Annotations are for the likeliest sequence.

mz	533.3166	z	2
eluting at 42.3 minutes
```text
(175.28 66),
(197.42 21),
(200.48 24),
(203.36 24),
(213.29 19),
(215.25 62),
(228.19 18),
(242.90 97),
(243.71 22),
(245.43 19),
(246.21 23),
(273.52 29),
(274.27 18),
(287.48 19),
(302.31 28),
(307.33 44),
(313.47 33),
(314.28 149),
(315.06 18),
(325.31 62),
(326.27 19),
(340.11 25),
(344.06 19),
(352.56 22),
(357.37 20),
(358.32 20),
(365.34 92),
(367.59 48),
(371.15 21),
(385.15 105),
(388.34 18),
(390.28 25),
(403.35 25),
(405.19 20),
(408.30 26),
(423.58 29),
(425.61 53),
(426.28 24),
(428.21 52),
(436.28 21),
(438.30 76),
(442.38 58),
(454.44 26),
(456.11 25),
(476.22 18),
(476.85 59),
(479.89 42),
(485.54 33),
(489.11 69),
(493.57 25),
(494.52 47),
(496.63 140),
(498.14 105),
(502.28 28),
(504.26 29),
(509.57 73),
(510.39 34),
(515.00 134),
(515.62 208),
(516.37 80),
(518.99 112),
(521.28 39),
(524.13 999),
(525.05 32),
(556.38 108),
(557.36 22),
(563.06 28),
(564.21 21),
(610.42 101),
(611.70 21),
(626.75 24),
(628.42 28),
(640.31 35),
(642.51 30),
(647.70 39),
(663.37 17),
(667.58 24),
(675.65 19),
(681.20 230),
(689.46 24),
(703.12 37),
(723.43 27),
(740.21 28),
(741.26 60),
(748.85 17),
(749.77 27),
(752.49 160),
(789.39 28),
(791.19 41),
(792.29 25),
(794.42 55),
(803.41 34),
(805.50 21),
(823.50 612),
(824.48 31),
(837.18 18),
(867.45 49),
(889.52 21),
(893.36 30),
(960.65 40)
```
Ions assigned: y(3) (325.31), y(6) (610.42), y(7) (681.20), y(8) (752.49), y(9) (823.50), b(2) (242.90), b(3) (314.28), b(4) (385.15), b(5) (456.11), b(7) (628.42), y(9)-H2O (805.50), b(8)-H2O (723.43), b(9)-H2O (794.42), prec-H2O 2+ (524.13), y(9) isotope (824.48)
Shortlist:
1. LEAAATALATK(+6) (99%)
Molecular formula: C40[13C]6H82N12O16 | Precursor mass error: +1.3 ppm | Bonds covered: 6 of 10 | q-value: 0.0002 | Protein match: Large ribosomal subunit protein uL4 (Rpl4, Q9D8E6) | Observed mass: 1064.619 Da

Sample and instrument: The sample was prepared from Mus musculus. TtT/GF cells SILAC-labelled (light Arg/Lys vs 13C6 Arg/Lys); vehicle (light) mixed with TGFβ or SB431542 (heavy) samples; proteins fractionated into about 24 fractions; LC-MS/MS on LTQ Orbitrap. Experimental condition: strain: TtT/GF; material: cultured cells; silac mix: vehicle (light) and TGFβ (heavy); fraction: fraction 10. Protease used: trypsin. Measurements were performed with LTQ Orbitrap as the instrument. The fragment scans are low resolution (about ±0.5 m/z).